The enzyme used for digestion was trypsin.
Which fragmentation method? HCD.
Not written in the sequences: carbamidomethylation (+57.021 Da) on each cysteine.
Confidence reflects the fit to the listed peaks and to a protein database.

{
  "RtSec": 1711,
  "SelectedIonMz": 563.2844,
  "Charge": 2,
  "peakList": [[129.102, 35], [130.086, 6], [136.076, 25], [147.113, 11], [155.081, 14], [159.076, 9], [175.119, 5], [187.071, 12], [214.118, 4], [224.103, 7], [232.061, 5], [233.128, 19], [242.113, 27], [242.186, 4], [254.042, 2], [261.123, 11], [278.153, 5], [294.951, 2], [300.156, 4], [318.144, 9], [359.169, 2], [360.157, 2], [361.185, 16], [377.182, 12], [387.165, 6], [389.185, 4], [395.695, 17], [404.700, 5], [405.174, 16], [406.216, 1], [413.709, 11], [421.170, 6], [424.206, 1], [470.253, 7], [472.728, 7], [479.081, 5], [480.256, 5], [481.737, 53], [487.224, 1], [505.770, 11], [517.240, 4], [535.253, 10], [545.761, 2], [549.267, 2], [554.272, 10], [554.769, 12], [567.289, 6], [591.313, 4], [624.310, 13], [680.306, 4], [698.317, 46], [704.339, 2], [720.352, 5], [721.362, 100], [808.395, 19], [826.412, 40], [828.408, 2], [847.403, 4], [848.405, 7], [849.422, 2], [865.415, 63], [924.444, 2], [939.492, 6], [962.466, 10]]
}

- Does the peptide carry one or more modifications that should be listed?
  No modifications to list.

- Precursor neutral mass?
  1124.554 Da. Working: subtract the proton mass 1.00728 from the m/z, then multiply by 2.

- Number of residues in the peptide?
  9 residues in total.

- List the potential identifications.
  DAIKYEQMK - 0.99

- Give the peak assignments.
  y1 (147.113), y2 (278.153), y3 (406.216), y4 (535.253), y5 (698.317), y6 (826.412), y6^2 (413.709), y7 (939.492), y7^2 (470.253), y8^2 (505.770), b2 (187.071), b3 (300.156), b5 (591.313), b6 (720.352), y1-H2O (129.102), y1-NH3 (130.086), y3-NH3 (389.185), y4-H2O (517.240), y5-H2O (680.306), y6-H2O (808.395), y6-H2O^2 (404.700), a2 (159.076), precursor-H2O^2 (554.272), precursor-NH3^2 (554.769), int. YEQ (421.170), int. KYEQ (549.267), imm Y (136.076)

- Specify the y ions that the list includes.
  y1, y2, y3, y4, y5, y6, y7 and y8.

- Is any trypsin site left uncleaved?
  1 altogether: after K4.

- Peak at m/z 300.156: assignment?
  m/z 300.156 is identified as b3, representing the first 3 residues (DAI), charge 1+.